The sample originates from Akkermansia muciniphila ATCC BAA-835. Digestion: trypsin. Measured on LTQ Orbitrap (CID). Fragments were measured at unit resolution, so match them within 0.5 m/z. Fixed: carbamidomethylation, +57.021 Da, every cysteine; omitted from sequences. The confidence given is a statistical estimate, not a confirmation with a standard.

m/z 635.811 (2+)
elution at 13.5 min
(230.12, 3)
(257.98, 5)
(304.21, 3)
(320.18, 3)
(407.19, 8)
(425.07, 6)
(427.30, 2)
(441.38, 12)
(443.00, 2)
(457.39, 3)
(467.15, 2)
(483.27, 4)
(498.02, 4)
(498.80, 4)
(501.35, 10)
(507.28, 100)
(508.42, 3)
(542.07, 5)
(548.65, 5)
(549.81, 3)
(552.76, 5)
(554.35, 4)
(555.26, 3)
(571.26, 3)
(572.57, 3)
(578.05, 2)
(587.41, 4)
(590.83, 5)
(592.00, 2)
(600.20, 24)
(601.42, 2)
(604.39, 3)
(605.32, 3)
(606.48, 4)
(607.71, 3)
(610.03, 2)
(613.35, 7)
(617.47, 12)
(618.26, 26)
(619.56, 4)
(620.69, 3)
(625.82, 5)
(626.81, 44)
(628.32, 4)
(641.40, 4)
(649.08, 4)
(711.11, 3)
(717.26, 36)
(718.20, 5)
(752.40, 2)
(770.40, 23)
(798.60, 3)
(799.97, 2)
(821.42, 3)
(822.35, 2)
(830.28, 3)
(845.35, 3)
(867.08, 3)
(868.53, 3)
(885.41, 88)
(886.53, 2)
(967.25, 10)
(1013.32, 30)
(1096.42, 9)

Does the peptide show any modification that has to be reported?
Modifications to report: none.

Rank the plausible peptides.
AWKDESLHER
Assignment confidence: confident

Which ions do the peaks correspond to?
[(230.12, "a2"), (257.98, "b2"), (304.21, "y2"), (441.38, "y3"), (483.27, "b4-H2O"), (501.35, "b4"), (507.28, "y8^2"), (554.35, "y4"), (600.20, "y9^2"), (613.35, "b5-NH3"), (626.81, "prec-H2O^2"), (641.40, "y5"), (717.26, "b6"), (718.20, "b6 13C"), (752.40, "y6-H2O"), (770.40, "y6"), (830.28, "b7"), (885.41, "y7"), (886.53, "y7 13C"), (967.25, "b8"), (1013.32, "y8"), (1096.42, "b9")]

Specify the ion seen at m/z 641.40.
The ion y5 gives the peak at m/z 641.40; it corresponds to the last 5 residues (SLHER), charge 1+.

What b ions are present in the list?
b2, b4, b6, b7, b8 and b9.

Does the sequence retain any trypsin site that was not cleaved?
The sequence shows 1: after K3.